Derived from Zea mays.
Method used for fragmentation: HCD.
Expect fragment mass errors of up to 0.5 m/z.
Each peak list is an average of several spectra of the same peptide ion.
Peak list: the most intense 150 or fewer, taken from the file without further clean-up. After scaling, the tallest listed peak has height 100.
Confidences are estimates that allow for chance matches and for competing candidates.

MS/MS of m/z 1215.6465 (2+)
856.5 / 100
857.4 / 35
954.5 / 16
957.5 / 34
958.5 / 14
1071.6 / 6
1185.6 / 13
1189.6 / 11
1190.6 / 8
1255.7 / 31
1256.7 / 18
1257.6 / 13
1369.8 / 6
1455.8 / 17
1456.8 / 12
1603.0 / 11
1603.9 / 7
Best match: LGAFYEFFSLANLTPPLQFVR
Probability: 90%
Mods: none
Calculated mass: 2429.2784 Da
Marked peaks:
y7: 856.5
y7 13C: 857.4
y8: 957.5
y8 13C: 958.5
y11: 1255.7
y11 13C: 1256.7
y13: 1455.8
y13 13C: 1456.8
y14: 1603.0
y14 13C: 1603.9